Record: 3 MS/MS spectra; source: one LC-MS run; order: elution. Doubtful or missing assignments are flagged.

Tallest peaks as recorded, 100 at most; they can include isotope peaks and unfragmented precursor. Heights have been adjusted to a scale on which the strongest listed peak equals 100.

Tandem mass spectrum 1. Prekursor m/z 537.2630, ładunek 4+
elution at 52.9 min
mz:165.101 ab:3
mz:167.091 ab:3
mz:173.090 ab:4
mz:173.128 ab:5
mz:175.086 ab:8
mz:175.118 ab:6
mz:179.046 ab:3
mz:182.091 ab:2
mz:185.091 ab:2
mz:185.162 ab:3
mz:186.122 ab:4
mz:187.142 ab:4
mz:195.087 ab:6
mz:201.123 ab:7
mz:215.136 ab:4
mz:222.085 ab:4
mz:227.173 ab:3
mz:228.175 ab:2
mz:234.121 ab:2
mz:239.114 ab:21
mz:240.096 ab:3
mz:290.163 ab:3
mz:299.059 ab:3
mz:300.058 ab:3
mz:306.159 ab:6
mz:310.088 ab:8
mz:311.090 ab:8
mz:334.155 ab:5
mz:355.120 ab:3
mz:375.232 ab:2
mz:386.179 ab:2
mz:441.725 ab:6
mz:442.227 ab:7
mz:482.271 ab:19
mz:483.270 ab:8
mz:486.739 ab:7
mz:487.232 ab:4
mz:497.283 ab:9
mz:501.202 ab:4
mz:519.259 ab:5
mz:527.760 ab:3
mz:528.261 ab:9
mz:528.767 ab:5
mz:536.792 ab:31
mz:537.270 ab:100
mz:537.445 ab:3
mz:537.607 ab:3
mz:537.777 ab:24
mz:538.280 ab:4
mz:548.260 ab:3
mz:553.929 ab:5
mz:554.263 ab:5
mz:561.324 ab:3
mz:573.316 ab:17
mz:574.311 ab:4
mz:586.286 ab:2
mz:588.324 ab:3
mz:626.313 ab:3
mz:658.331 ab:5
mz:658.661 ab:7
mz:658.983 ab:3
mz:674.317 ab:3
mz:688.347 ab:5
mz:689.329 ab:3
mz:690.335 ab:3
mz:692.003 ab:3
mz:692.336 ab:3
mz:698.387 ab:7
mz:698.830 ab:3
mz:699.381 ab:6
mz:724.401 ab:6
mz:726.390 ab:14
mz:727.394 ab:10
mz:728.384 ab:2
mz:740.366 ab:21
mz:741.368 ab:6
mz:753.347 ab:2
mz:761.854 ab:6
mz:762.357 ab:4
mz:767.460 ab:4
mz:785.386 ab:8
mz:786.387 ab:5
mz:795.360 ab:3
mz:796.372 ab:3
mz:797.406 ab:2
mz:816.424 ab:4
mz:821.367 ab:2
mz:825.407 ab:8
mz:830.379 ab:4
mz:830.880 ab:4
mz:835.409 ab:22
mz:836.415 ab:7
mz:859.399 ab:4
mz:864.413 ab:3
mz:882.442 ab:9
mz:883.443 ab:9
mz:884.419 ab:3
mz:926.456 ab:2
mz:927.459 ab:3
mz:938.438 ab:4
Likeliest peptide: ATSLLHSTEDQ[Deamidated]HTYSVTVR
Confidence in the match: 25%
Other candidates: ATSLLHSTEDQHTYSVTVR at M+1 - 15%
Marked peaks for the first candidate:
b2	173.090
y1	175.118
y3	375.232
b10-H2O^2+	519.259
b10^2+	528.261
b10^2+ iso1	528.767
y14^3+	554.263
y5	561.324
y17^3+	658.661
y6	724.401
y13-H2O^2+	753.347

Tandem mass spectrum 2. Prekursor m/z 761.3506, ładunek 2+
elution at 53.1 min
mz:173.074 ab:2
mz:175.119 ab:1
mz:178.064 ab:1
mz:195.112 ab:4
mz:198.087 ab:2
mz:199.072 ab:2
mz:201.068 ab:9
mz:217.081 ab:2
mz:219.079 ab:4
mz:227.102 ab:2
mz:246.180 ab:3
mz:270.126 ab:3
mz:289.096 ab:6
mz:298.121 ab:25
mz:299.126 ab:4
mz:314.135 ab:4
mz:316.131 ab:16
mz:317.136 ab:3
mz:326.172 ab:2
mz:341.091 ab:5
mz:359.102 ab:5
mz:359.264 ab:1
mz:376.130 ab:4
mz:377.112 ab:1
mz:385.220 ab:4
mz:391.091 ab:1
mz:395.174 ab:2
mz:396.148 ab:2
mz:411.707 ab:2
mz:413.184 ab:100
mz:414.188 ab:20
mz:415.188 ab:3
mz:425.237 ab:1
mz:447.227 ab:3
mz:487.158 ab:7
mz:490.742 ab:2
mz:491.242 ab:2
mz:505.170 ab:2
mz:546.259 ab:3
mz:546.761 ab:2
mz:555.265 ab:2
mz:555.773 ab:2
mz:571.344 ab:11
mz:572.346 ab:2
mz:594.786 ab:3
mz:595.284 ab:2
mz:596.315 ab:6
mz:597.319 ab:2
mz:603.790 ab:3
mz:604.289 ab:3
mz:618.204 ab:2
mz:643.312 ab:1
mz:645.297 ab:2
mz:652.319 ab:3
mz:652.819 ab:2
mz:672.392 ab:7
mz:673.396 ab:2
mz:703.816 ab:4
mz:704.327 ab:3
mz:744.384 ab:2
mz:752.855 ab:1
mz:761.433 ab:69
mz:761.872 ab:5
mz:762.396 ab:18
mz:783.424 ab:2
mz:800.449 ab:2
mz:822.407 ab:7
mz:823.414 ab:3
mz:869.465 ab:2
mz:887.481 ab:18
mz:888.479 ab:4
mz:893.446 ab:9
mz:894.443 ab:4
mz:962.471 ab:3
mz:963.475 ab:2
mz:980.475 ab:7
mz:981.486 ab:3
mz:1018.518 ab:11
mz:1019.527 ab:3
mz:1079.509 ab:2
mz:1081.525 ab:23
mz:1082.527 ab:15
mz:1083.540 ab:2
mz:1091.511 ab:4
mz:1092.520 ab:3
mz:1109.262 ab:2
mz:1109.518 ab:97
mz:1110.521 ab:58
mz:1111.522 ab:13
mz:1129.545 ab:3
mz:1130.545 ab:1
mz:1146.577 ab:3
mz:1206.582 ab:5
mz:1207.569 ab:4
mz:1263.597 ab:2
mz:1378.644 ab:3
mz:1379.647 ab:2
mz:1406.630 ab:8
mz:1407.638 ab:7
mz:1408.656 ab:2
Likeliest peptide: VERPNPEASEPPCP
Confidence in the match: 99%
Other candidates: none found
Molecular formula: C64H100N18O23S
Calculated mass: 1520.6929 Da
Precursor mass error: -4.1 ppm
Cleavages seen: 9 of 13
Marked peaks:
internal-PP	195.112
internal-SE-H2O	199.072
y2-H2O	201.068
internal-SE	217.081
y2	219.079
internal-PE	227.102
y3-H2O	298.121
y3-H2O iso1	299.126
internal-SEP	314.135
y3	316.131
y3 iso1	317.136
b3	385.220
y4-H2O	395.174
b7^2+	411.707
y4	413.184
y4 iso1	414.188
y4 iso2	415.188
b8^2+	447.227
b9^2+	490.742
b9^2+ iso1	491.242
b10-H2O^2+	546.259
b10-H2O^2+ iso1	546.761
b10^2+	555.265
b11-H2O^2+	594.786
b11-H2O^2+ iso1	595.284
b5	596.315
b5 iso1	597.319
b11^2+	603.790
b11^2+ iso1	604.289
b12-H2O^2+	643.312
b12^2+	652.319
b12^2+ iso1	652.819
b13^2+	703.816
b7	822.407
b7 iso1	823.414
b8	893.446
b8 iso1	894.443
b9-H2O	962.471
b9-H2O iso1	963.475
b9	980.475
b9 iso1	981.486
a10	1081.525
a10 iso1	1082.527
b10-H2O	1091.511
b10-H2O iso1	1092.520
b10	1109.518
b10 iso1	1110.521
b10 iso2	1111.522
b11	1206.582
a13	1378.644
a13 iso1	1379.647
b13	1406.630
b13 iso1	1407.638

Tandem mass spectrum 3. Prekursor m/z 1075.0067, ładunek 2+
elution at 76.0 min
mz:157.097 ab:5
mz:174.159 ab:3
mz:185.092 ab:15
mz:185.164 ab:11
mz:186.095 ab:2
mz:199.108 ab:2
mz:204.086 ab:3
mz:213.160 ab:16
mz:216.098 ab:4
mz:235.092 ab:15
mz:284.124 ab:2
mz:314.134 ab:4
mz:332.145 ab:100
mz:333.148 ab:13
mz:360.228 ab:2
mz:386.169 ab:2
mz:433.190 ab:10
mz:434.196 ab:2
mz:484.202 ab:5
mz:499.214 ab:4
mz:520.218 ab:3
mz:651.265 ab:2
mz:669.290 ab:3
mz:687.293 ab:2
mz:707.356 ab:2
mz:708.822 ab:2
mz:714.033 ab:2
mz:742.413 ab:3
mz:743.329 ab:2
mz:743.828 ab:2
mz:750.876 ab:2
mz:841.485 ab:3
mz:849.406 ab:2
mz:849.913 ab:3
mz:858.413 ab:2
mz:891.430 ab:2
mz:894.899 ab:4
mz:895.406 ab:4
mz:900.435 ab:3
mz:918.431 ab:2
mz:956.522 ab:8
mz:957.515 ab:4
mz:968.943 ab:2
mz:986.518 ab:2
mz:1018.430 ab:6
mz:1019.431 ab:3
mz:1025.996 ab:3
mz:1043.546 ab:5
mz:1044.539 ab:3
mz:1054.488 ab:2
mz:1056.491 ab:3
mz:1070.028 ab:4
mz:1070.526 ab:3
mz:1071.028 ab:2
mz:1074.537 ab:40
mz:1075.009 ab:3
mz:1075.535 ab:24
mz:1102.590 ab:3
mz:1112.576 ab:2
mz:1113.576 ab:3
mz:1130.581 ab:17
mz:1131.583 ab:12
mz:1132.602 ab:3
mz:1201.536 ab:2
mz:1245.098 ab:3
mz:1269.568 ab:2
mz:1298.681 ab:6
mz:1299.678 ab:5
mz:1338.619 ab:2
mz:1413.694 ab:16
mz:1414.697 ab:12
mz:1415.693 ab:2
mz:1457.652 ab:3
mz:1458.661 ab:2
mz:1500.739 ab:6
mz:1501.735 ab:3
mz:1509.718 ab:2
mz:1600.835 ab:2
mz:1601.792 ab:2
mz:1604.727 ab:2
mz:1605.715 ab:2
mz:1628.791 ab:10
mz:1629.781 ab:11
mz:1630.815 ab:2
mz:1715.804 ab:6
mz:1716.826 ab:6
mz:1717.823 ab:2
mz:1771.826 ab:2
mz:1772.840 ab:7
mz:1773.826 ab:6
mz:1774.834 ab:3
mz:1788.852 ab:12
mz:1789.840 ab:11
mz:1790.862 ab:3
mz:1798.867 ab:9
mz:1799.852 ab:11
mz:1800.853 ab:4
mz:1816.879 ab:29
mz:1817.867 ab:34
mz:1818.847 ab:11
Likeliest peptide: LVFPERVDSSPADSQSTPSE at M+1
Confidence in the match: 99%
Other candidates: none found
Molecular formula: C91H142N24O36
Calculated mass: 2147.0019 Da
Cleavages seen: 14 of 19
Marked peaks:
internal-SP-CO	157.097
internal-SP	185.092
a2	185.164
internal-SP iso1	186.095
internal-TP	199.108
b2	213.160
internal-SQ	216.098
y2	235.092
internal-PAD	284.124
y3-H2O	314.134
y3	332.145
y3 iso1	333.148
b3	360.228
y4	433.190
y4 iso1	434.196
internal-PADSQ	499.214
y5	520.218
b13^2+	707.356
b6	742.413
b14^2+	750.876
b7	841.485
b16-H2O^2+	849.406
b16-NH3^2+	849.913
b16^2+	858.413
y17^2+	894.899
y17^2+ iso1	895.406
b17-NH3^2+	900.435
b8	956.522
y10	1018.430
y10 iso1	1019.431
b9	1043.546
a10	1102.590
b10-H2O	1112.576
b10-NH3	1113.576
b10	1130.581
b10 iso1	1131.583
b12	1298.681
b12 iso1	1299.678
b13	1413.694
b13 iso1	1414.697
b13 iso2	1415.693
b14	1500.739
b14 iso1	1501.735
b15	1628.791
b15 iso1	1629.781
b16	1715.804
b17-H2O	1798.867
b17-NH3	1799.852
b17-NH3 iso1	1800.853
b17	1816.879
b17 iso1	1817.867

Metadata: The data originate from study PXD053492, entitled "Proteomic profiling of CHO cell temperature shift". Sample from Cricetulus griseus. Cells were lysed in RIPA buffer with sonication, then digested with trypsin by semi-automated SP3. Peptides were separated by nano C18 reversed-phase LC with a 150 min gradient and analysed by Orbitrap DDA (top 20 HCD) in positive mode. The protease used was trypsin. Run on Orbitrap Eclipse, fragmented with HCD.